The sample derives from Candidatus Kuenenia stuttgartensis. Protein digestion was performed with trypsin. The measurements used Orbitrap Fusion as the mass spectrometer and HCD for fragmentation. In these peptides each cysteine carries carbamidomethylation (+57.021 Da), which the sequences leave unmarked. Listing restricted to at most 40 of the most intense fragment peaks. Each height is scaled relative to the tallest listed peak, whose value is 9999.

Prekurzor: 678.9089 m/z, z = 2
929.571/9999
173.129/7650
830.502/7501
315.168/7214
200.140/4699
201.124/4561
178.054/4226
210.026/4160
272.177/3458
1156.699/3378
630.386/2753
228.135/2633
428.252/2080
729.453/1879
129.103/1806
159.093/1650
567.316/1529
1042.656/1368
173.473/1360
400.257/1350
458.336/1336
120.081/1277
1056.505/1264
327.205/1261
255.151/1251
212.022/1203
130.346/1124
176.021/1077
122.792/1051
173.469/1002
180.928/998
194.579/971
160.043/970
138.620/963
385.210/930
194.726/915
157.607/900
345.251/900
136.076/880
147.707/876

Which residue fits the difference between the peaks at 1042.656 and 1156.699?
A residue mass of 114.043, that of asparagine (N), matches the observed gap of 114.043.

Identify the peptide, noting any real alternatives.
TVNIVTVGDLVVK
Match confidence: 0.99
Close rivals: nothing close

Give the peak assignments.
929.571 = y9, 173.129 = a2, 830.502 = y8, 315.168 = b3, 200.140 = int. NI-CO, 201.124 = b2, 1156.699 = y11, 630.386 = y6, 228.135 = int. NI, 428.252 = b4, 729.453 = y7, 129.103 = y1-H2O, 1042.656 = y10, 400.257 = a4, 458.336 = y4, 327.205 = int. VNI, 385.210 = int. VGDL, 345.251 = y3

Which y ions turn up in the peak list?
y3, y4, y6, y7, y8, y9, y10 and y11.

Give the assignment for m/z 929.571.
Identity of m/z 929.571: y9 - the last 9 residues (VTVGDLVVK), charge 1+.

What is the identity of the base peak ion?
The peak at m/z 929.571 is assigned to y9, which represents the last 9 residues (VTVGDLVVK), charge 1+.

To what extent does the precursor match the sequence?
theoretical_mz=678.9085; error=+0.6 ppm.